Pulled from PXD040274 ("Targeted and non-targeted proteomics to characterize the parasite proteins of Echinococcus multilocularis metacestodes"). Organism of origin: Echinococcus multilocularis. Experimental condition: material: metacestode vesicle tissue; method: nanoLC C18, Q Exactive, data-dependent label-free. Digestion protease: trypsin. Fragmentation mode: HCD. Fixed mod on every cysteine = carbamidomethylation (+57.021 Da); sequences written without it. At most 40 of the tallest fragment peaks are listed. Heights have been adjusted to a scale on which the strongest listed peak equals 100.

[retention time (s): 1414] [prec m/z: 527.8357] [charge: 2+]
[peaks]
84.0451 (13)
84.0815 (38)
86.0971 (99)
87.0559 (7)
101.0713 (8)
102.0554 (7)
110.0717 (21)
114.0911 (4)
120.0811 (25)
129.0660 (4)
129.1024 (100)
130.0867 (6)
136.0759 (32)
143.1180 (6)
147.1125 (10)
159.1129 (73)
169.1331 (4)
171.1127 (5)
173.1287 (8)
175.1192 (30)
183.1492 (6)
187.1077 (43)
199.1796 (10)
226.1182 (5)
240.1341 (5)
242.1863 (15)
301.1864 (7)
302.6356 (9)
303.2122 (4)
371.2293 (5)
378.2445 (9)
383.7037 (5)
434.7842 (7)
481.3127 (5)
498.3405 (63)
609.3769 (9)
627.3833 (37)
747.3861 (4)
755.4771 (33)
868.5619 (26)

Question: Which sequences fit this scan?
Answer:
1. SVLKEPLIR, 99%

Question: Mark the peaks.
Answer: 175.1192 is y1, 498.3405 is y4, 627.3833 is y5, 755.4771 is y6, 378.2445 is y6 2+, 868.5619 is y7, 434.7842 is y7 2+, 187.1077 is b2, 481.3127 is y4-NH3, 609.3769 is y5-H2O, 159.1129 is a2, 242.1863 is int. LK, 371.2293 is int. LKE, 84.0451 is imm(E-H2O), 84.0815 is imm(K-NH3), 86.0971 is imm(L/I), 102.0554 is imm(E)

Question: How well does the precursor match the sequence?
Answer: The calculated m/z equals 527.8346; accordingly, the error equals +2.1 ppm.

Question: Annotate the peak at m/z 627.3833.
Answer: m/z 627.3833 represents y5, namely the last 5 residues (EPLIR), charge 1+.

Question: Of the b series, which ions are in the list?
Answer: b2.

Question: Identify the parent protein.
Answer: Signal recognition particle subunit SRP68 (EmuJ_000462800, A0A068XYV3), residues 545 to 553.